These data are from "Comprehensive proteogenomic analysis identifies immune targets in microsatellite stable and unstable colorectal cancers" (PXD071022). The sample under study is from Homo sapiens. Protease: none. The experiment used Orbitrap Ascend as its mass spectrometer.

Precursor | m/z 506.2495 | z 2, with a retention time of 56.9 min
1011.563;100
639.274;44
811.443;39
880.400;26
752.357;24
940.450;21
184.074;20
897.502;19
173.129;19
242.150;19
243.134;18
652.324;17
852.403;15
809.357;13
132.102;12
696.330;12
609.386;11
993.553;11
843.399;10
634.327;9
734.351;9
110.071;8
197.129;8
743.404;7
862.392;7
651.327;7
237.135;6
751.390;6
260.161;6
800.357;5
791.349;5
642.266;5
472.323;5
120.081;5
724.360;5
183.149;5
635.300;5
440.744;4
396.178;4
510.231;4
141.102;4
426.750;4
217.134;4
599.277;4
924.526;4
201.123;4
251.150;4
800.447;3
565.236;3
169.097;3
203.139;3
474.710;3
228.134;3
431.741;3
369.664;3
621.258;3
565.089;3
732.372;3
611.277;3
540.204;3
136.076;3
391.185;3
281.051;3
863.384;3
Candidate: APFPHGDSAL
Reliability: firm, 99%
Chemical formula: C46H66N12O14
Calculated monoisotopic mass: 1010.4821 Da
Precursor error: +2.3 ppm
Cleavages seen: 6 of 9
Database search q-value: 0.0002
Protein: Ran-binding protein 9 (RANBP9, Q96S59)
Protein positions: 131-140
Protein's organism: Homo sapiens
Order not shown by the fragments: H5-S8
Peak identities: H immonium at 110.071, F immonium at 120.081, y1 at 132.102, a2 at 141.102, b2 at 169.097, y2 at 203.139, b8-H2O^2 at 396.178, internal PHGDSA at 565.236, y6 at 599.277, y7 at 696.330, b8-H2O at 791.349, b8 at 809.357, y8 at 843.399, a9 at 852.403, b9-H2O at 862.392, b9 at 880.400, y9 at 940.450